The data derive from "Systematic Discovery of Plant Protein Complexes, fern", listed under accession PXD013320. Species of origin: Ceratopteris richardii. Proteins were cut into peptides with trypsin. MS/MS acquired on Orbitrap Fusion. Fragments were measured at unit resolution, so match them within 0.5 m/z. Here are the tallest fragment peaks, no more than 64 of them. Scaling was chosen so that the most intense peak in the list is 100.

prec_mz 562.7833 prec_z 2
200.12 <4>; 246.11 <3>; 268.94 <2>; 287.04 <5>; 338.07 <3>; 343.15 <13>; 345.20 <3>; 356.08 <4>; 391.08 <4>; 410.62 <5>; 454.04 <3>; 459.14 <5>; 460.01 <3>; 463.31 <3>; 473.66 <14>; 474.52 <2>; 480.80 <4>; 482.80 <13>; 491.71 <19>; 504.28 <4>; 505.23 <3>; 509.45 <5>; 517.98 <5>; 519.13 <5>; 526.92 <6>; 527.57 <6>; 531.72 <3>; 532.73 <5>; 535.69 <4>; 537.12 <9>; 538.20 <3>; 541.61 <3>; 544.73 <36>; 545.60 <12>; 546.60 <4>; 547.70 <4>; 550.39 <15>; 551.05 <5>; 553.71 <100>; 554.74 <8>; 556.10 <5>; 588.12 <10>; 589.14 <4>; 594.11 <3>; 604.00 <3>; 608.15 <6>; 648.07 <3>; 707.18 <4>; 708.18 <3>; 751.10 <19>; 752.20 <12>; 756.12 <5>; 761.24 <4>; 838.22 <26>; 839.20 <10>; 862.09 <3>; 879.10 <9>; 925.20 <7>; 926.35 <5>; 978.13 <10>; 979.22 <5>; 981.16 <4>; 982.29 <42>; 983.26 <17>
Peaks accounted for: 246.11 (y2 +VK), 345.20 (y3 +V), 459.14 (y4 +N), 588.12 (y5 +E), 751.10 (y6 +Y), 838.22 (y7 +S), 925.20 (y8 +S), 982.29 (y9 +G), 491.71 (y9++), 287.04 (b4), 537.12 (b6 +SY), 879.10 (b9 +ENV), 978.13 (b10 +V), 482.80 (y9-H2O++), 268.94 (b4-H2O), 356.08 (b5-H2O), 648.07 (b7-H2O), 862.09 (b9-NH3), 553.71 (parent-H2O++), 538.20 (b6 iso1), 589.14 (y5 iso1), 839.20 (y7 iso1), 979.22 (b10 iso1), 983.26 (y9 iso1)
Sequences that fit: {"AAGSSYENVVK": "very strong, 99%"}
Modified residues: none | Theoretical neutral mass: 1123.5510 Da | Share of listed intensity explained: 57% | Bond coverage: 9 of 10 | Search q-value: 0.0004 | Source protein: Uncharacterized protein (KP509_17G069300, A0A8T2SV36) | Organism: Ceratopteris richardii | Neutral mass: 1123.552 Da | Residues whose order the peaks leave open: none